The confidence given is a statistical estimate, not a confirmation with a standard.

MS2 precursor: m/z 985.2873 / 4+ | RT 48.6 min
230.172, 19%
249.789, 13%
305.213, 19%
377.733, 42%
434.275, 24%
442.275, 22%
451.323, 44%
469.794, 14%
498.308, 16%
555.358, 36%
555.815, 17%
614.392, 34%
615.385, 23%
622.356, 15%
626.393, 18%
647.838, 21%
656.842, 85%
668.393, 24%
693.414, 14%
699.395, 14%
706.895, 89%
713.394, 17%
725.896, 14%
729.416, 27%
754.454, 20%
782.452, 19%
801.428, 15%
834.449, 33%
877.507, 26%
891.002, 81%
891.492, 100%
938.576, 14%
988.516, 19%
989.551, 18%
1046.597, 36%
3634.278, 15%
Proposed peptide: (+304.21)-TTDTC(+57.02)PK(+304.21)PTGLPLTSNMSLNLVTSADYK(+304.21) (high)
Monoisotopic mass: 3937.0998 Da | Precursor mass error: +5.1 ppm | From protein: Protein piccolo (Pclo, Q9QYX7) | Location: 2459-2486 | Protein's organism: Mus musculus | Neutral mass: 3937.120 Da | Order not shown by the fragments: T1-K7, P8-G10, P12-T14, S15-V22, T23-A25
What each peak is: y(1) (451.323); y(2) (614.392); y(3) (729.416); y(6) (988.516); b(7)^2 (706.895); b(10)^2 (834.449); b(11)^2 (891.002); b(14)^2 (1046.597); y(4)-18 (782.452)

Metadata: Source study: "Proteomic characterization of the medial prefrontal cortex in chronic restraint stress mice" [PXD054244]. The sample under study is from Mus musculus. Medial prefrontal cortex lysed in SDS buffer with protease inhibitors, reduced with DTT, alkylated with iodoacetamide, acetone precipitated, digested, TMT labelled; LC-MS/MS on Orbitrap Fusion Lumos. Sample details: material: medial prefrontal cortex. The protease here was trypsin. MS/MS acquired on Orbitrap Fusion Lumos.